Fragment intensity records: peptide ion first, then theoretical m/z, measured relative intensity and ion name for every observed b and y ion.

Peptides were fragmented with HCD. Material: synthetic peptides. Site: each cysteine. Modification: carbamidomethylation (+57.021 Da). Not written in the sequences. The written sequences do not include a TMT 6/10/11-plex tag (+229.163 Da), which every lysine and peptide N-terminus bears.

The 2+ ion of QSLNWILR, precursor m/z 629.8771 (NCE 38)
ion 175.119: 999 (y_1)
ion 288.203: 118 (y_2)
ion 358.229: 294 (b_1)
ion 445.261: 176 (b_2)
ion 558.345: 176 (b_3)
ion 587.366: 59 (y_4)
ion 672.388: 823 (b_4)
ion 701.409: 59 (y_5)
ion 814.493: 118 (y_6)
ion 858.467: 529 (b_5)
ion 901.525: 294 (y_7)
ion 971.551: 235 (b_6)
ion 1084.635: 118 (b_7)

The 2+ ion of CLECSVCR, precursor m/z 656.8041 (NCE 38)
ion 175.119: 999 (y_1)
ion 335.150: 160 (y_2)
ion 390.201: 749 (b_1)
ion 434.218: 90 (y_3)
ion 503.285: 370 (b_2)
ion 521.250: 150 (y_4)
ion 632.328: 649 (b_3)
ion 681.281: 569 (y_5)
ion 792.358: 390 (b_4)
ion 810.323: 350 (y_6)
ion 879.390: 789 (b_5)
ion 923.407: 480 (y_7)
ion 978.459: 350 (b_6)

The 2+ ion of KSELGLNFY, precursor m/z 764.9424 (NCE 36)
ion 182.081: 50 (y_1)
ion 329.150: 80 (y_2)
ion 458.797: 190 (b_4++)
ion 487.308: 849 (b_5++)
ion 543.850: 430 (b_6++)
ion 587.428: 70 (b_1)
ion 600.871: 999 (b_7++)
ion 674.405: 70 (b_8++)
ion 803.503: 150 (b_3)
ion 916.587: 90 (b_4)
ion 973.608: 220 (b_5)
ion 1086.692: 70 (b_6)
ion 1200.735: 100 (b_7)

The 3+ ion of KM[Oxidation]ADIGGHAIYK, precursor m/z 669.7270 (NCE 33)
ion 367.735: 30 (b_2++)
ion 376.276: 569 (y_1)
ion 430.763: 300 (y_5++)
ion 459.274: 80 (y_6++)
ion 460.767: 500 (b_4++)
ion 487.785: 160 (y_7++)
ion 517.309: 130 (b_5++)
ion 539.339: 869 (y_2)
ion 544.327: 569 (y_8++)
ion 545.820: 70 (b_6++)
ion 574.331: 180 (b_7++)
ion 587.428: 60 (b_1)
ion 642.860: 999 (b_8++)
ion 652.423: 859 (y_3)
ion 678.379: 819 (b_9++)
ion 723.460: 809 (y_4)
ion 734.921: 310 (b_10++)
ion 816.453: 130 (b_11++)
ion 860.519: 50 (y_5)
ion 917.541: 90 (y_6)
ion 920.528: 250 (b_4)
ion 974.562: 130 (y_7)
ion 1087.646: 140 (y_8)
ion 1147.655: 80 (b_7)

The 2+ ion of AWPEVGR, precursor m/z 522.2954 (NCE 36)
ion 175.119: 639 (y_1)
ion 232.140: 90 (y_2)
ion 301.207: 719 (b_1)
ion 331.209: 699 (y_3)
ion 487.287: 789 (b_2)
ion 557.304: 559 (y_5)
ion 584.339: 40 (b_3)
ion 713.382: 999 (b_4)
ion 743.383: 380 (y_6)
ion 812.450: 190 (b_5)
ion 869.472: 230 (b_6)

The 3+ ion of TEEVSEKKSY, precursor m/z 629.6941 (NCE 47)
ion 182.081: 40 (y_1)
ion 269.113: 20 (y_2)
ion 331.218: 370 (b_1)
ion 460.260: 509 (b_2)
ion 492.318: 40 (y_4++)
ion 589.303: 999 (b_3)
ion 600.355: 50 (y_6++)
ion 626.371: 300 (y_3)
ion 631.356: 30 (b_7++)
ion 649.890: 70 (y_7++)
ion 688.371: 350 (b_4)
ion 714.411: 40 (y_8++)
ion 775.404: 230 (b_5)
ion 778.932: 30 (y_9++)
ion 904.446: 240 (b_6)
ion 983.629: 30 (y_4)
ion 1199.704: 70 (y_6)

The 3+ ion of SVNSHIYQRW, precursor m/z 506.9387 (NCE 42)
ion 205.097: 100 (y_1)
ion 317.202: 270 (b_1)
ion 361.198: 70 (y_2)
ion 377.706: 140 (b_5++)
ion 416.271: 460 (b_2)
ion 434.248: 30 (b_6++)
ion 451.735: 20 (y_6++)
ion 489.257: 120 (y_3)
ion 530.314: 949 (b_3)
ion 617.346: 999 (b_4)
ion 652.320: 689 (y_4)
ion 754.405: 100 (b_5)
ion 765.404: 519 (y_5)
ion 902.463: 80 (y_6)
ion 1103.538: 40 (y_8)